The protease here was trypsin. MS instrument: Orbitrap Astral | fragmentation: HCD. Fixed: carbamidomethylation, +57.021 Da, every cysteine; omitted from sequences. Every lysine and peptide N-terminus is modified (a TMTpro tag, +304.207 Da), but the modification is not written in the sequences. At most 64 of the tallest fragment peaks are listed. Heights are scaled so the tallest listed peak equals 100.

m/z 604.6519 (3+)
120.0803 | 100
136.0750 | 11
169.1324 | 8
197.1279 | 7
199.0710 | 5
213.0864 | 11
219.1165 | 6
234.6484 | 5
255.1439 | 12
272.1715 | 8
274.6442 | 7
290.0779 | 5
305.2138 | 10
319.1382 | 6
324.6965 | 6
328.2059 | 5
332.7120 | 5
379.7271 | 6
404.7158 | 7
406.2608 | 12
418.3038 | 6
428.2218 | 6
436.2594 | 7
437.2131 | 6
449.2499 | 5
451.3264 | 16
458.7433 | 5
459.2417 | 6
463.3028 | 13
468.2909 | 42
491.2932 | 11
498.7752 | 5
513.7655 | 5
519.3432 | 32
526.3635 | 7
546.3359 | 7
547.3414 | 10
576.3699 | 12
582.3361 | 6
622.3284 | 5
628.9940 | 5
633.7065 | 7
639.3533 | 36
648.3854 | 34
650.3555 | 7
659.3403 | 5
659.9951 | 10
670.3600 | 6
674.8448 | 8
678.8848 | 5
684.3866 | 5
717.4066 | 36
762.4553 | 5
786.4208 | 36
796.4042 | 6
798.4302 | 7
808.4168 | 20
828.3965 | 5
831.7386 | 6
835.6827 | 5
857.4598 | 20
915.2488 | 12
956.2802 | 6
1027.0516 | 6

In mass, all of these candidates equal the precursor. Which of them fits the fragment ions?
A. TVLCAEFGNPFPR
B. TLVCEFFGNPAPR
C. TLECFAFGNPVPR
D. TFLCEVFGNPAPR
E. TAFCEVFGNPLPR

Pick C, TLECFAFGNPVPR. For the b and y ions, the match counts are 2 for A, 3 for B, 11 for C, 3 for D and 2 for E.

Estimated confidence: 0.99
Ion assignments:
120.0803,Imm-F
468.2909,y4
639.3533,y6
786.4208,y7
648.3854,b3
519.3432,b2
808.4168,b4
857.4598,y8
255.1439,y2-NH3
406.2608,b1
305.2138,whole tag
272.1715,y2
169.1324,internal PV-CO
197.1279,internal PV
582.3361,y5
319.1382,internal FGN
290.0779,internal EC
234.6484,y4^2+
622.3284,y6-NH3